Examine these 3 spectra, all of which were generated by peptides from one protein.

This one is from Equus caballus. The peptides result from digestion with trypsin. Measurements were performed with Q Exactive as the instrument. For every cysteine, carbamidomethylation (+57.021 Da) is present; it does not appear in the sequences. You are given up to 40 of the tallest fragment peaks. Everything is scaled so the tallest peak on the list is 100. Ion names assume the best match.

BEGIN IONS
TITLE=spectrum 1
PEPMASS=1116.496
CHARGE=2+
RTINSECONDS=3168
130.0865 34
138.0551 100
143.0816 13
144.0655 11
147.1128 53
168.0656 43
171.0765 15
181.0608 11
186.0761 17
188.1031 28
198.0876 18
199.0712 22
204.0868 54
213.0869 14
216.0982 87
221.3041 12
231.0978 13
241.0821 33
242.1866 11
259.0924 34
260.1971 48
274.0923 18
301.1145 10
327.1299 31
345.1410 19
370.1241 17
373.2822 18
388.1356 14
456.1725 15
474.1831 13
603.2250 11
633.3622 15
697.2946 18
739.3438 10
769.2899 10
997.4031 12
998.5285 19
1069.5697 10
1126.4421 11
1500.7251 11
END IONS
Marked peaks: 147.1128: y1 +K; 260.1971: y2 +I; 373.2822: y3 +I; 633.3622: y5 +EM; 998.5285: y8 +HEV; 1069.5697: y9 +A; 1500.7251: y13; 216.0982: b2 +NT; 345.1410: b3 +E; 474.1831: b4 +E; 603.2250: b5 +E; 130.0865: y1-NH3; 242.1866: y2-H2O; 198.0876: b2-H2O; 199.0712: b2-NH3; 327.1299: b3-H2O; 456.1725: b4-H2O; 188.1031: a2; 213.0869: internal-TE-H2O; 231.0978: internal-TE; 241.0821: internal-EE-H2O; 259.0924: internal-EE; 301.1145: internal-EGN; 370.1241: internal-EEE-H2O; 388.1356: internal-EEE
First choice: NTEEEEGNEMAHEVEMIIK
Conf.: 99%

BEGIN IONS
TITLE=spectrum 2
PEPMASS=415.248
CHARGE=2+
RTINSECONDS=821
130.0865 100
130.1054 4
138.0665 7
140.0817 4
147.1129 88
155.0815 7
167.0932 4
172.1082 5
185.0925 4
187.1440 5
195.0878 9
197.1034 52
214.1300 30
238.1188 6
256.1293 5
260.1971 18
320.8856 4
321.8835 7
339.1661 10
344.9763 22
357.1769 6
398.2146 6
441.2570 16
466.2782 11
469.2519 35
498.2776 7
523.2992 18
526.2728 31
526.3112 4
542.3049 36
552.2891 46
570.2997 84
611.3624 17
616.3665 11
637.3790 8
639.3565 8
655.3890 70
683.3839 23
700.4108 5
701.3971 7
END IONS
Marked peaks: 147.1129: y1 +K; 260.1971: y2 +L; 616.3665: y6; 214.1300: b2 +GR; 398.2146: b4 +PS; 469.2519: b5 +A; 570.2997: b6 +T; 683.3839: b7 +L; 130.0865: y1-NH3; 197.1034: b2-NH3; 552.2891: b6-H2O; 441.2570: a5; 542.3049: a6; 655.3890: a7; 185.0925: internal-PS; 238.1188: internal-PSA-H2O; 256.1293: internal-PSA; 357.1769: internal-PSAT
First choice: GRPSATLK
Conf.: 99%

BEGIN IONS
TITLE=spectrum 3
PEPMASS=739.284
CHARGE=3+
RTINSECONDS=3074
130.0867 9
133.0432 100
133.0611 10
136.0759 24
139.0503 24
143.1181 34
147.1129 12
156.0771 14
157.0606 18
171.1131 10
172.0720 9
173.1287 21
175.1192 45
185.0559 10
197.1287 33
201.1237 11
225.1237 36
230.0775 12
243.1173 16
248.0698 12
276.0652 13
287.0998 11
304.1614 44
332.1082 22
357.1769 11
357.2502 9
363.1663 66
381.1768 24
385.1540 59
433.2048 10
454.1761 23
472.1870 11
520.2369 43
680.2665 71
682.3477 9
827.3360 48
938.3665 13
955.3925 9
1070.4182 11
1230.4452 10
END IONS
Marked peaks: 175.1192: y1 +R; 304.1614: y2 +E; 433.2048: y3 +E; 520.2369: y4 +S; 680.2665: y5 +C; 827.3360: y6 +F; 955.3925: y7 +Q; 1070.4182: y8 +D; 1230.4452: y9 +C; 225.1237: b2 +(pyro)-QL; 385.1540: b3 +C; 472.1870: b4 +S; 938.3665: y7-NH3; 454.1761: b4-H2O; 197.1287: a2; 172.0720: internal-NG; 173.1287: internal-SL-CO; 201.1237: internal-SL; 230.0775: internal-DN; 248.0698: internal-CS; 276.0652: internal-DC; 287.0998: internal-DNG; 133.0432: imm(C(cam))
First choice: (pyro)-QLCSLDNGDCDQFCSEER
Conf.: 99%

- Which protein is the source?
  Coagulation factor X (F10, F6TDH5).

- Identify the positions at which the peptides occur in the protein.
  QLCSLDNGDCDQFCSEER (127-144), NTEEEEGNEMAHEVEMIIK (293-311), GRPSATLK (372-379).

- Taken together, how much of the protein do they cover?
  The protein has 485 residues and they cover 45 of them (9%).